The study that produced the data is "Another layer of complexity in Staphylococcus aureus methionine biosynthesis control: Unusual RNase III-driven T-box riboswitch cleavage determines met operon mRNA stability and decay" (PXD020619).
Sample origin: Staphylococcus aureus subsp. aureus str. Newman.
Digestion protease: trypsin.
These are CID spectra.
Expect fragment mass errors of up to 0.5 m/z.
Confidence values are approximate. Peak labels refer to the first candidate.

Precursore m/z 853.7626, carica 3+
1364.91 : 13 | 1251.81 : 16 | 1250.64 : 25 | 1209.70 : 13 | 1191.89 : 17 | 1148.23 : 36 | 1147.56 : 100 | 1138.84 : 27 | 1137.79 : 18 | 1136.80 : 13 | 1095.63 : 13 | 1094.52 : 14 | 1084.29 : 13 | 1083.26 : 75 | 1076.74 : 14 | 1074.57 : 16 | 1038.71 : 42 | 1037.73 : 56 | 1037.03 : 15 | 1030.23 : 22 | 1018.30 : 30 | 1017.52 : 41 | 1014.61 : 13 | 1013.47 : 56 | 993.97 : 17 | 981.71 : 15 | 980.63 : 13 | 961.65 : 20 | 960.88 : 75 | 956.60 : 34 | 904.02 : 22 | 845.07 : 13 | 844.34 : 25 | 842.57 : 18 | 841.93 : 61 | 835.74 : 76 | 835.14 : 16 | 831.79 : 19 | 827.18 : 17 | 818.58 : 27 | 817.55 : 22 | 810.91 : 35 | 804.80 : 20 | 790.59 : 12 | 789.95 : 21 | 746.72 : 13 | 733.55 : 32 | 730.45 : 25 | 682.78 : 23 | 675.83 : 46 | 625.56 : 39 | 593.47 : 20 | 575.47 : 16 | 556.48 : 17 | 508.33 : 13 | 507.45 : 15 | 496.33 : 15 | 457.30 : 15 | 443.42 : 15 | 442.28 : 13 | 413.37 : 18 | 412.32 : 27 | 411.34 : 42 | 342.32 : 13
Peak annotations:
956.60 y(8)
1013.47 y(9)
507.45 y(9)++
575.47 y(10)++
675.83 y(12)++
733.55 y(13)++
789.95 y(14)++
904.02 y(16)++
960.88 y(17)++
1017.52 y(18)++
1083.26 y(19)++
1147.56 y(20)++
810.91 y(21)+++
1094.52 b(9)
1209.70 b(10)
981.71 b(17)++
841.93 b(15)-H2O++
1030.23 b(18)-H2O++
1014.61 y(9) iso1
Ranking:
  EK(+8.01)EMLNDLIDSNK(+8.01)GPFNDNTIK(+8.01) | 99%
Modified residues: a heavy SILAC label on K2, a heavy SILAC label on K13 and a heavy SILAC label on K22; Elemental formula: C90[13C]18H175N23[15N]6O39S; Precursor mass error: -3.5 ppm; Explained intensity: 42%; Bonds covered: 13 of 21; From protein: DAHP synthetase-chorismate mutase (NWMN_1630, A0A0H3K927); Position in protein: 50-71; Species: Staphylococcus aureus; Order not shown by the fragments: D7-L8, S11-N12, P15-N17, D18-K22